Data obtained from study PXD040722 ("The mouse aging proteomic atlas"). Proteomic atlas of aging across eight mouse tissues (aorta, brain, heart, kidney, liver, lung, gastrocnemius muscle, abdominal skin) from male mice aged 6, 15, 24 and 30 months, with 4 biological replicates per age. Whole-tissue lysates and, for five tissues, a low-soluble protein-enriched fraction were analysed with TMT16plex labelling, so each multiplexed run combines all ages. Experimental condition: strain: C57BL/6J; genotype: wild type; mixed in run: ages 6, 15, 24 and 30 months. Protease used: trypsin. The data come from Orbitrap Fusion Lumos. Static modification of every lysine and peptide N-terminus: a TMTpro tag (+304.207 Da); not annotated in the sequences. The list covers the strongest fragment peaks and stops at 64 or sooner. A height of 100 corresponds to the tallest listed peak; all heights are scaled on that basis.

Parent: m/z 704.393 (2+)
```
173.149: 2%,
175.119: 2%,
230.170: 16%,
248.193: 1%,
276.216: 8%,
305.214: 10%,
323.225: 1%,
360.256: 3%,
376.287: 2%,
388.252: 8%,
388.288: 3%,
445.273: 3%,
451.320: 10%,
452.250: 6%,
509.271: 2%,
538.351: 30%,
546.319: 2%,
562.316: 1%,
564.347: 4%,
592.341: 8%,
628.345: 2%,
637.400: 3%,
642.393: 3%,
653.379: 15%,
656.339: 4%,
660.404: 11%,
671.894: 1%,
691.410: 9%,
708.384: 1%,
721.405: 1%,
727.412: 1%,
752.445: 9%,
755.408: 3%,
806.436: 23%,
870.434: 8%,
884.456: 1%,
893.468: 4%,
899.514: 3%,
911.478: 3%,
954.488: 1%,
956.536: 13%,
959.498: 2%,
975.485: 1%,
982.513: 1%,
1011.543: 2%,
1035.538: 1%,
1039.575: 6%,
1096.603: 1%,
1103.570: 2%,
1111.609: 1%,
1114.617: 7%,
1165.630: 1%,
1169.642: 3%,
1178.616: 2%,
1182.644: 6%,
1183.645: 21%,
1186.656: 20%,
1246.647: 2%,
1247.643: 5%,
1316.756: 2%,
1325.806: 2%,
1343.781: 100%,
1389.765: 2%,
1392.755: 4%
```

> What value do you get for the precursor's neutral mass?
M = (m/z − 1.00728) × 2 = 1406.771 Da.

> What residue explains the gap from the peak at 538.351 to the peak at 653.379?
Spacing 115.028 -> aspartate (D), residue mass 115.027.

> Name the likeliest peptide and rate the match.
M(+15.99)GFVDSK (confident)

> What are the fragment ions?
451.320 y1, 538.351 y2, 653.379 y3, 752.445 y4, 899.514 y5, 956.536 y6, 452.250 b1, 509.271 b2, 656.339 b3, 755.408 b4, 870.434 b5, 445.273 b2-CH4SO, 592.341 b3-CH4SO, 691.410 b4-CH4SO, 806.436 b5-CH4SO, 893.468 b6-CH4SO, 628.345 a3, 727.412 a4, 305.214 whole tag

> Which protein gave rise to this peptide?
Dipeptidyl peptidase 4 (Dpp4, P28843), residues 610 to 616.

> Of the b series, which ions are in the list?
b1, b2, b3, b4 and b5.